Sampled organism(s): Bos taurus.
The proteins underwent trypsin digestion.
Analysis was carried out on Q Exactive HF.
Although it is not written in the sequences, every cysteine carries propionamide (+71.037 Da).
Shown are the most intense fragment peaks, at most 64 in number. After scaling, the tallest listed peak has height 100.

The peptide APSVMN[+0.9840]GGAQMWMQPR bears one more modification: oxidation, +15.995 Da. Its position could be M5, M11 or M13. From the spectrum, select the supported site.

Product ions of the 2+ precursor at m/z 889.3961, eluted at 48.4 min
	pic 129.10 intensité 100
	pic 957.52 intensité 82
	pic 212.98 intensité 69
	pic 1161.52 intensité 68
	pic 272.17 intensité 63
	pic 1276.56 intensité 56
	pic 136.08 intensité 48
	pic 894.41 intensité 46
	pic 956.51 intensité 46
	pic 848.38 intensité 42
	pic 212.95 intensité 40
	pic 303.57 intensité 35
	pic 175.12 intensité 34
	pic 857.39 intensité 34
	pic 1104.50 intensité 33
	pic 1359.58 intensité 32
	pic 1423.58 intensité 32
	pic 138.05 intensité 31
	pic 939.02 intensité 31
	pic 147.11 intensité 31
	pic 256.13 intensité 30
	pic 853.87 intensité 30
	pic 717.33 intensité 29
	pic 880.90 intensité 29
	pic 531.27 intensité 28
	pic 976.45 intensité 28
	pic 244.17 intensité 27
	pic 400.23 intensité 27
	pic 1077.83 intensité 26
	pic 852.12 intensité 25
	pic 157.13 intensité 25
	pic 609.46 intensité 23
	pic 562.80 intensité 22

Evidence: y6 at 848.38, y10 at 1161.52 and y11 at 1276.56. Fits M5. Does not fit M11. The evidence from y6 at 848.38, y10 at 1161.52 and y11 at 1276.56 fits M5 and not M13. The site of modification is M5; the peptide is APSVM[+15.9949]N[+0.9840]GGAQMWMQPR.

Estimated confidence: very strong
Marked peaks:
- 175.12: y1
- 256.13: b3
- 272.17: y2
- 400.23: y3
- 531.27: y4
- 848.38: y6
- 853.87: y15^2
- 857.39: prec-64^2
- 880.90: prec-17^2
- 976.45: y7
- 1104.50: y9
- 1161.52: y10
- 1276.56: y11
- 1359.58: y12-64
- 1423.58: y12